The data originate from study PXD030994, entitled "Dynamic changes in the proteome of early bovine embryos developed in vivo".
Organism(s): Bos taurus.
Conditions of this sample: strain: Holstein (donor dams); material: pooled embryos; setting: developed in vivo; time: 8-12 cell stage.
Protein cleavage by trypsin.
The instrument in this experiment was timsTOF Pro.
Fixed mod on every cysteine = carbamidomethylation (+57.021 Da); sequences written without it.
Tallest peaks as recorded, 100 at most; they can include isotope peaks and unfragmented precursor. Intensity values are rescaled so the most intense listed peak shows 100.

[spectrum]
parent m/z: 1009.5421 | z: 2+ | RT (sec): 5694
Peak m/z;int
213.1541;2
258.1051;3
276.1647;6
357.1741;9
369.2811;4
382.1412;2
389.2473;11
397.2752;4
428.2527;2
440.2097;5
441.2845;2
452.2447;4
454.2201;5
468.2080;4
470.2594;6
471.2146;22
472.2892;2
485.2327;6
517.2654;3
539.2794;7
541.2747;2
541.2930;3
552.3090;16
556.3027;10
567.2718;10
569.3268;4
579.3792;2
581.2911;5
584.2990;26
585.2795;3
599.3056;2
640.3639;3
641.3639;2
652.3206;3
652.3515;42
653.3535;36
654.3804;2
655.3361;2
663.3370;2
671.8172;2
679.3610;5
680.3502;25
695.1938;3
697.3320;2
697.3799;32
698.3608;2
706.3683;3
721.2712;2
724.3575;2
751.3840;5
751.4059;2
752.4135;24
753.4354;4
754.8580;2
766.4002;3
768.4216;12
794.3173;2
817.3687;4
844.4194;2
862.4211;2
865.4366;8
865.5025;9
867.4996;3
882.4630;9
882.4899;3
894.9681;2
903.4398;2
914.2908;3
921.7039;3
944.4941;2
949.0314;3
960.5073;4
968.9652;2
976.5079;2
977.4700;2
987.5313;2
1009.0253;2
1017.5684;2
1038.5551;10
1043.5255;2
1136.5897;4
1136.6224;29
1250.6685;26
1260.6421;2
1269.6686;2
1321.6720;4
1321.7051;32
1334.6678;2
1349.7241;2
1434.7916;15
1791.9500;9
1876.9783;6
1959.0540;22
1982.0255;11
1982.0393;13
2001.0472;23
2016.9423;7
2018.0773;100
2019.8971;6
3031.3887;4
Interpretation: VQENLLANGVDLVTYITR (prob. 99%)
Molecular formula: C89H148N24O29
Calculated mass: 2017.0844 Da
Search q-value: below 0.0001
Source protein: V-type proton ATPase subunit C 1 (ATP6V1C1, P21282)
Position in protein: 87-104
Neutral mass: 2017.070 Da
Ions assigned: 276.1647 y2, 389.2473 y3, 552.3090 y4, 752.4135 y6, 865.5025 y7, 1136.6224 y10, 1250.6685 y11, 1321.7051 y12, 1434.7916 y13, 357.1741 b3, 471.2146 b4, 584.2990 b5, 697.3799 b6, 768.4216 b7, 882.4630 b8, 1038.5551 b10, 652.3515 y12-H2O(2+), 567.2718 b5-NH3, 679.3610 b6-H2O, 680.3502 b6-NH3, 751.4059 b7-NH3, 865.4366 b8-NH3, 556.3027 a5, 2018.0773 precursor, 258.1051 internal QE, 470.2594 internal ENLL, 485.2327 internal QENL